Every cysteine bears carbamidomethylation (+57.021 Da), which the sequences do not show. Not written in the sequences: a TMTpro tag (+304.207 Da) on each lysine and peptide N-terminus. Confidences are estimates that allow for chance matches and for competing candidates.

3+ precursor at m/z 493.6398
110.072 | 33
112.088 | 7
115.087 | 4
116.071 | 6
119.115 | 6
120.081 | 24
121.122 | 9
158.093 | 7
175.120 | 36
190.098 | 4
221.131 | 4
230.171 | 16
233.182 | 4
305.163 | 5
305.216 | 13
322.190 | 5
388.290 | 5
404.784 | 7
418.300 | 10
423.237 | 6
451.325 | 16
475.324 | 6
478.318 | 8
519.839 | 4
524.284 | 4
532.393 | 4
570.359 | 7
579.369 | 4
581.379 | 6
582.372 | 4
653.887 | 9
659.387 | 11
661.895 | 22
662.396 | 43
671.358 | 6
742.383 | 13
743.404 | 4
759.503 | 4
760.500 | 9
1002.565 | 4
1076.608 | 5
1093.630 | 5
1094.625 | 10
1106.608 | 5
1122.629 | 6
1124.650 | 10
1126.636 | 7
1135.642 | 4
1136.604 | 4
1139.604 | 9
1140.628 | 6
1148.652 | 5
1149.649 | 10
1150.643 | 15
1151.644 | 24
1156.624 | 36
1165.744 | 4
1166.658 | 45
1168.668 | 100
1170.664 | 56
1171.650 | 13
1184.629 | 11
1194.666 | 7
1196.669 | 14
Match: KAFTTFR - secure
Monoisotopic mass: 1477.8902 Da; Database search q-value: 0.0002; Precursor neutral mass: 1477.898 Da
Assignments: 112.088 [imm. R-NH3], 120.081 [imm. F], 158.093 [y1-NH3], 175.120 [y1], 305.163 [y2-NH3], 305.216 [intact tag], 322.190 [y2], 404.784 [b2++], 423.237 [y3], 478.318 [b3++], 519.839 [b4-H2O++], 524.284 [y4], 570.359 [b5-H2O++], 579.369 [b5++], 671.358 [y5], 742.383 [y6]

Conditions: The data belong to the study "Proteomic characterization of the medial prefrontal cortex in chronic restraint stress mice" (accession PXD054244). The biological material was derived from Mus musculus. The sample: material: medial prefrontal cortex. The proteins underwent trypsin digestion. The spectra were recorded on Orbitrap Fusion Lumos.